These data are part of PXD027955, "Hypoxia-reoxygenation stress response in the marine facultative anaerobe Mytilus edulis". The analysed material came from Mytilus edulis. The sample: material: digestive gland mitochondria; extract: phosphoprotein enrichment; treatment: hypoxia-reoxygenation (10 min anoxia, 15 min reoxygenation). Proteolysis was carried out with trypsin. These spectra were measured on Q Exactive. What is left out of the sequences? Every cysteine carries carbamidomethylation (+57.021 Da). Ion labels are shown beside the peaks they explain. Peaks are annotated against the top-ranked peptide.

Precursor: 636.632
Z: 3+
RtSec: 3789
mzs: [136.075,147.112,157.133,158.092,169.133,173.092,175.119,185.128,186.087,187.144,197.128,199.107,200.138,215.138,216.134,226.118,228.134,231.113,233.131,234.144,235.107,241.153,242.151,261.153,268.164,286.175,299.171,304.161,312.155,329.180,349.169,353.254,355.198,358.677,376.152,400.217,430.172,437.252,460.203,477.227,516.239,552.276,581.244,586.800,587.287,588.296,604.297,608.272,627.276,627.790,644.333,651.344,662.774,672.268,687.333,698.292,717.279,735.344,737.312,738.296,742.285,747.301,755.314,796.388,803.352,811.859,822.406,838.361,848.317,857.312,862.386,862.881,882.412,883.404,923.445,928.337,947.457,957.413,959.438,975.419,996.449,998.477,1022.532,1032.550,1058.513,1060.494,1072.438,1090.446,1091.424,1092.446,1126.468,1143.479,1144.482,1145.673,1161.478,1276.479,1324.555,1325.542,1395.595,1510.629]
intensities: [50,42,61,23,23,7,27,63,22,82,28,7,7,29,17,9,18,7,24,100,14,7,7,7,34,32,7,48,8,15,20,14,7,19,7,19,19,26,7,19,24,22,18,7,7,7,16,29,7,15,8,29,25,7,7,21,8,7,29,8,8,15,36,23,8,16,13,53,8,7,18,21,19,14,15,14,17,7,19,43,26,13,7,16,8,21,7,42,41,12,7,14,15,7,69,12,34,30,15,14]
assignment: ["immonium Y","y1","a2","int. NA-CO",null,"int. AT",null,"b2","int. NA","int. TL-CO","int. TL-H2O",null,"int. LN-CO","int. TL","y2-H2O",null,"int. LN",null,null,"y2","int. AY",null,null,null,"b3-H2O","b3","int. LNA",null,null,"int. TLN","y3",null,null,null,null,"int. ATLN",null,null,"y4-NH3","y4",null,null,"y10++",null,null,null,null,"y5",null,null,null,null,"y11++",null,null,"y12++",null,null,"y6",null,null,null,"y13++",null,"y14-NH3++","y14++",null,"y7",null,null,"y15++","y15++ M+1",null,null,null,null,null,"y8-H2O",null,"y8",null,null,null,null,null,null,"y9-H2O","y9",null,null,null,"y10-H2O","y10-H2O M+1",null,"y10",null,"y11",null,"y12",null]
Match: LATLNAYADHTEMQN(+0.98)SK, 99%
Calculated mass: 1906.8731 Da
Bond coverage: 15 of 16
Species: Mytilus edulis
Measured neutral mass: 1906.874 Da
Residues whose order the peaks leave open: L1-A2